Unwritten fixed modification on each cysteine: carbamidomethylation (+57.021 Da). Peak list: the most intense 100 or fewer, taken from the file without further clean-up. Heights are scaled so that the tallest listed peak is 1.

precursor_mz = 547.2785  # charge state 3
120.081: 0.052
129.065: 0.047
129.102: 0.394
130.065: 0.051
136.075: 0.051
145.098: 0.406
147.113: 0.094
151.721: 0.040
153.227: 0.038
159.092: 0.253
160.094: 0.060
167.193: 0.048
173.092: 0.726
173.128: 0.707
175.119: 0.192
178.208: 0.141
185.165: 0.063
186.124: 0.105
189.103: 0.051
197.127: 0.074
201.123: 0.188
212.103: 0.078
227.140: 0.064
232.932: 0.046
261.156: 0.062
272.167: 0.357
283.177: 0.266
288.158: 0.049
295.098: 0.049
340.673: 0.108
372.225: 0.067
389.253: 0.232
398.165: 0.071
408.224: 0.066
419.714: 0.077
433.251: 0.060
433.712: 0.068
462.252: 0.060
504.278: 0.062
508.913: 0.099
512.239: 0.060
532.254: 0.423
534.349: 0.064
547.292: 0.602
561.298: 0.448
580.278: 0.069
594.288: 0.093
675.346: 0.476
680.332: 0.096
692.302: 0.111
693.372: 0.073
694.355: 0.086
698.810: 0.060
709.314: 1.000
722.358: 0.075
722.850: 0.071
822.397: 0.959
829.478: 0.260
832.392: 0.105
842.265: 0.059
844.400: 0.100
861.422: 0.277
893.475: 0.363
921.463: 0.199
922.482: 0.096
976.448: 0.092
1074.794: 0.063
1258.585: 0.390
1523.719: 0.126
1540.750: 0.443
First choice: VPGKPNADWNGDITR, 0.99
PTMs: none
Calculated mass: 1638.8114 Da
Precursor error: +1.4 ppm
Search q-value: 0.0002
From protein: Piwi-like protein Ago3 (LOC113491833, A0A7E5V964)
Protein positions: 538-552
Species: Trichoplusia ni
Measured neutral mass: 1638.814 Da
Marked peaks: 175.119 [y1], 389.253 [y3], 504.278 [y4], 561.298 [y5], 675.346 [y6], 861.422 [y7], 976.448 [y8], 1258.585 [y11], 722.358 [y13^2], 1540.750 [y14], 197.127 [b2], 372.225 [y3-17], 186.124 [y3-18^2], 844.400 [y7-17], 1523.719 [y14-17], 283.177 [int(PGK)], 398.165 [int(PNAD)], 159.092 [imm(W)], 160.094 [imm(W) iso1]

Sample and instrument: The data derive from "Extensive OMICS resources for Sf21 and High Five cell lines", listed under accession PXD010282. Species in the dataset: Spodoptera frugiperda and Trichoplusia ni. Proteolytic enzyme: trypsin. The peak lists were processed by MaxQuant, which moves fragments of known charge to their 1+ m/z.